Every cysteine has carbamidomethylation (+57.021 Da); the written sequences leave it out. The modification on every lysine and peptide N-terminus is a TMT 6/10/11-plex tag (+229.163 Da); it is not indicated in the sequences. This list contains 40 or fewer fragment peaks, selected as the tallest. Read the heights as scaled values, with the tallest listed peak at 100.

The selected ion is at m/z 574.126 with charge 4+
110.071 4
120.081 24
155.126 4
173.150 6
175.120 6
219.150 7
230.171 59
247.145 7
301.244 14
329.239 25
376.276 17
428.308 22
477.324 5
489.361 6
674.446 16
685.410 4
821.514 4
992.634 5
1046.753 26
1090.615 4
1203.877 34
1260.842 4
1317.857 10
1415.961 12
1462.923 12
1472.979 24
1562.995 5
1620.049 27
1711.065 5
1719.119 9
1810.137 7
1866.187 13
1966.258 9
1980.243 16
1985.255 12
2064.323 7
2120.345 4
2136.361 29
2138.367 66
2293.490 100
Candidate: VVFVFGPDKKLK
Estimated probability: 0.99
Competing matches: none found
Monoisotopic mass: 2292.4745 Da
Intensity explained: 61%
Protein match: Peroxiredoxin-6 (PRDX6, P30041)
Neutral mass: 2292.475 Da
Order not shown by the fragments: P7-D8
Matched peaks: {"120.081": "imm(F)", "230.171": "cleaved tag", "301.244": "a1", "329.239": "b1", "376.276": "y1", "428.308": "b2", "489.361": "y2", "674.446": "b4", "821.514": "b5", "1090.615": "b8", "1203.877": "y4", "1415.961": "y6", "1472.979": "y7", "1620.049": "y8", "1719.119": "y9", "1866.187": "y10", "2293.490": "precursor"}

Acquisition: Sampled organism(s): Homo sapiens. Conditions of this sample: strain: iPSC line with NKX2-1 GFP and SFTPC tdTomato reporters; material: iPSC-derived alveolar epithelial type 2 cells; genotype: doxycycline-inducible KRAS G12D in AAVS1; extract: whole proteome; tmt mix: doxycycline vs vehicle. Digested with trypsin. The instrument was Q Exactive HF-X. Fragment peaks have been charge-reduced to 1+ wherever their charge could be determined.